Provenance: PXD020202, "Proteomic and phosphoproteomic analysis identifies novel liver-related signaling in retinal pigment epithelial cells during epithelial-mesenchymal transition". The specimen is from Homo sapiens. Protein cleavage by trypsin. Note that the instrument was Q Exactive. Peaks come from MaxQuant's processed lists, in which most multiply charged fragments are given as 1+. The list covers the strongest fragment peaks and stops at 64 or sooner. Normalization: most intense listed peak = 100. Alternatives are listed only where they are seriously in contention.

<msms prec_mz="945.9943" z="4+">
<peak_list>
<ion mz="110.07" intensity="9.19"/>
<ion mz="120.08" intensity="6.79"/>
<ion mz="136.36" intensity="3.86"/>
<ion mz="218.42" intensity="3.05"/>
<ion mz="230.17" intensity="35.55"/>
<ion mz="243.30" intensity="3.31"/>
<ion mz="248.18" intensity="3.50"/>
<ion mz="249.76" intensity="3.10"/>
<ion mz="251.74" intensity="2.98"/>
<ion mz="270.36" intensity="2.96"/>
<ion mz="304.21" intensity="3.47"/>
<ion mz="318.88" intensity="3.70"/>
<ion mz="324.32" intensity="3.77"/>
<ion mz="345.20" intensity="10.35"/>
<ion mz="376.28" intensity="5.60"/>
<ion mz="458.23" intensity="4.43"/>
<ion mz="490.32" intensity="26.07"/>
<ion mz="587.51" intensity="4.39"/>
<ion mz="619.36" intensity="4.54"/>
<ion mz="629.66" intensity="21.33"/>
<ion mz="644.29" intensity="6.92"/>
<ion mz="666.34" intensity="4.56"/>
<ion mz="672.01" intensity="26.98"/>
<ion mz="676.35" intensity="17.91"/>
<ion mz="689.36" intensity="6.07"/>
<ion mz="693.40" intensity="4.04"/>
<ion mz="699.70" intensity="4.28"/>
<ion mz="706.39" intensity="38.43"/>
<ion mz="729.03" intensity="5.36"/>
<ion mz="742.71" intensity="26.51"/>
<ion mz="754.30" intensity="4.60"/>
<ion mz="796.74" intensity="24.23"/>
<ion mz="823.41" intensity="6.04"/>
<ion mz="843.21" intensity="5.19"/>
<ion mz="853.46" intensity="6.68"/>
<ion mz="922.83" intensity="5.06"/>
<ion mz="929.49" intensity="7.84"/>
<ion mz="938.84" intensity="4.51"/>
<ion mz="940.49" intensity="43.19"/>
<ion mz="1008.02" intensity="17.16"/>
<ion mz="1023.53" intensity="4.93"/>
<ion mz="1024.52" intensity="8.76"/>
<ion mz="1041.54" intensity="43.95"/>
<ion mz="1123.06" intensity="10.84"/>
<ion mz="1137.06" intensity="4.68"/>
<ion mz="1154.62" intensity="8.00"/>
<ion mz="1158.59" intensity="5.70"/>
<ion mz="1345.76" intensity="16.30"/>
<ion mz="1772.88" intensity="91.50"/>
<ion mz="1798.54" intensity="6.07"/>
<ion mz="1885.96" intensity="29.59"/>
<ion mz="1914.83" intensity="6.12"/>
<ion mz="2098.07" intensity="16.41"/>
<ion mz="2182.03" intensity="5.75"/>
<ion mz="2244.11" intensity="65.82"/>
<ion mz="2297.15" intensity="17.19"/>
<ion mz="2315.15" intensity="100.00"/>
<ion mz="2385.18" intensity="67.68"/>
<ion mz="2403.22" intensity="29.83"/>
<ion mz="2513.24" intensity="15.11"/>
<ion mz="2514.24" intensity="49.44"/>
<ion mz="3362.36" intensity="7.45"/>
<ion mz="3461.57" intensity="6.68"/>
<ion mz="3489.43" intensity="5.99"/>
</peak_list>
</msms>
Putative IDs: {"[TMT6plex]-DYPAHTEEDK[TMT6plex]QIQTEAAQLLTSFSEK[TMT6plex]N": 0.99}
PTMs: a TMT 6/10/11-plex tag on the N-terminus, a TMT 6/10/11-plex tag on K10 and a TMT 6/10/11-plex tag on K26
Molecular formula: C157[13C]12H265N38[15N]3O56
Precursor error: +0.5 ppm
Explained intensity: 63%
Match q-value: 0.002
Source protein: Regulator of microtubule dynamics protein 1 (RMDN1, Q96DB5)
Observed mass: 3779.948 Da
Assigned peaks: 110.07: H immonium | 120.08: F immonium | 230.17: whole tag | 345.20: b1 | 490.32: y2 | 619.36: y3 | 644.29: b9^2+ | 672.01: b13^3+ | 676.35: b4 | 689.36: y4-NH3 | 706.39: y4 | 853.46: y5 | 940.49: y6 | 1023.53: y7-H2O | 1024.52: y7-NH3 | 1041.54: y7 | 1154.62: y8 | 1772.88: b11 | 1885.96: b12 | 2244.11: b15 | 2297.15: b16-H2O | 2315.15: b16 | 2514.24: b18